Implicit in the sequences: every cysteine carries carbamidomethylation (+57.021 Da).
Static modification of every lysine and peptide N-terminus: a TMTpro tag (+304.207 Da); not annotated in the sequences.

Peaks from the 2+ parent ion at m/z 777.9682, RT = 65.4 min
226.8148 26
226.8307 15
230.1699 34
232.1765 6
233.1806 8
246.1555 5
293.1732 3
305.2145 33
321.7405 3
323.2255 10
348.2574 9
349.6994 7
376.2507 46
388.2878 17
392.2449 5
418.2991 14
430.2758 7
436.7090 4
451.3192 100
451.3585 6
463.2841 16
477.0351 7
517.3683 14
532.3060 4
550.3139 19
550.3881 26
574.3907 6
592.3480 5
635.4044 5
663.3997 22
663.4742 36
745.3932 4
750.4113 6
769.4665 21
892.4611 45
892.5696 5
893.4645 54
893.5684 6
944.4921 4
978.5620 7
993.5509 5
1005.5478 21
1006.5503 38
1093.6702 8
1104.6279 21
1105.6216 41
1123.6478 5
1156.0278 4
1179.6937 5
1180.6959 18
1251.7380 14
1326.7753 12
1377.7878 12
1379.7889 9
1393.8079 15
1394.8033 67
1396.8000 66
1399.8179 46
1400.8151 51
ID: ASSLNDLVK
How sure: 99%
Elemental formula: C56[13C]14H121N13[15N]4O21
Theoretical neutral mass: 1553.9274 Da
Species: Bdellovibrio bacteriovorus
Observed mass: 1553.922 Da
Peaks accounted for: 451.3192 (y1), 376.2507 (b1), 892.4611 (b6), 663.4742 (y3), 305.2145 (intact tag), 550.3881 (y2), 663.3997 (b4), 769.4665 (precursor-NH3++), 1104.6279 (b8), 1005.5478 (b7), 550.3139 (b3), 463.2841 (b2), 348.2574 (a1), 1179.6937 (y8), 635.4044 (a4), 532.3060 (b3-H2O)

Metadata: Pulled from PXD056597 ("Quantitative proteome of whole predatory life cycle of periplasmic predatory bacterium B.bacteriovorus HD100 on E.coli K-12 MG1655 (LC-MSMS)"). organism=Bdellovibrio bacteriovorus HD100. The sample: strain: HD100 and K-12 MG1655; material: cell pellet; genotype: wild type; medium: Ca/HEPES buffer. Proteins were digested with trypsin. Note that the instrument was Orbitrap Fusion Lumos.